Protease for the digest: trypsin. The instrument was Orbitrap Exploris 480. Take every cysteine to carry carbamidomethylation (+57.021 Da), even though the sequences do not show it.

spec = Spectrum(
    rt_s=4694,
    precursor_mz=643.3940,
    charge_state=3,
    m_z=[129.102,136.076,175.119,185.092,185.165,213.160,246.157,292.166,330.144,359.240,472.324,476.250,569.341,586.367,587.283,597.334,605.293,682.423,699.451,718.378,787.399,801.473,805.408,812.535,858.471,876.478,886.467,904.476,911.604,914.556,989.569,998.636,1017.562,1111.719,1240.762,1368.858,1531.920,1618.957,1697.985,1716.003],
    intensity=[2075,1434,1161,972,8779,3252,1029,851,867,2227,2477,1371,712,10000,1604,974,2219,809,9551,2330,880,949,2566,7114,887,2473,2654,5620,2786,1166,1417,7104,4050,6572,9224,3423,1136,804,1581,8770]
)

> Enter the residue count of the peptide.
The peptide has 17 residues.

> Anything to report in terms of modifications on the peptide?
No, there is none to report.

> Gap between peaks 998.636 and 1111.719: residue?
The peaks are 113.083 apart, matching leucine or isoleucine (L/I) with residue mass 113.084.

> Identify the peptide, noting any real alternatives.
IVPSYKELSVLLNLLAR (confidence 99%)

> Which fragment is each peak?
imm(Y) 136.08
y1 175.12
int. PS 185.09
a2 185.17
b2 213.16
y2 246.16
int. YK 292.17
y3 359.24
y4 472.32
int. PSYK 476.25
y5-NH3 569.34
y5 586.37
int. PSYKE 605.29
y6-NH3 682.42
y6 699.45
int. PSYKEL 718.38
y14-NH3²⁺ 801.47
y7 812.54
y8 911.60
a9 989.57
y9 998.64
b9 1017.56
y10 1111.72
y11 1240.76
y12 1368.86
y13 1531.92
y14 1618.96
y15-H2O 1697.99
y15 1716.00